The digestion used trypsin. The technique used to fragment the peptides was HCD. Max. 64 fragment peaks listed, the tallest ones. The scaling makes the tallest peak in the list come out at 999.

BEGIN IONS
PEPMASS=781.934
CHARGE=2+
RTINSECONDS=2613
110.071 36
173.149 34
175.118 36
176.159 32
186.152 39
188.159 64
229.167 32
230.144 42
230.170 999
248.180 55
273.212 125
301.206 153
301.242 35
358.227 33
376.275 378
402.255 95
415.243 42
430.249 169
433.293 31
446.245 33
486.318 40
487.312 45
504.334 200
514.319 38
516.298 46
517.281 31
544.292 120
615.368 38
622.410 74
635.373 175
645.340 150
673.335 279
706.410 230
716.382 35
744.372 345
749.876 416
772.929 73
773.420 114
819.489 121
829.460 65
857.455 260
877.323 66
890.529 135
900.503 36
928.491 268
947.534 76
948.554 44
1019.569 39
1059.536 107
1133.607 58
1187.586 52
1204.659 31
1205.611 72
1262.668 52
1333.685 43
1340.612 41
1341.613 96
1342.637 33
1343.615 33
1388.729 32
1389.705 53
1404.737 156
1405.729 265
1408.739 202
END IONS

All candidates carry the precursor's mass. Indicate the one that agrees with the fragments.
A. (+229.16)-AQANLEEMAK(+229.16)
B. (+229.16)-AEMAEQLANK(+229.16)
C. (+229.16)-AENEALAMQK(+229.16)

C, namely (+229.16)-AENEALAMQK(+229.16). b and y ion matches: 4 for A, 6 for B and 18 for C.

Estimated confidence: 0.99
Annotated peaks: 376.275 -> y1, 504.334 -> y2, 635.373 -> y3, 706.410 -> y4, 819.489 -> y5, 890.529 -> y6, 1019.569 -> y7, 1133.607 -> y8, 1262.668 -> y9, 301.206 -> b1, 430.249 -> b2, 544.292 -> b3, 673.335 -> b4, 744.372 -> b5, 857.455 -> b6, 928.491 -> b7, 1059.536 -> b8, 1187.586 -> b9, 487.312 -> y2-NH3, 273.212 -> a1, 402.255 -> a2, 516.298 -> a3, 645.340 -> a4, 829.460 -> a6, 772.929 -> precursor-H2O^2+, 773.420 -> precursor-NH3^2+, 230.170 -> intact tag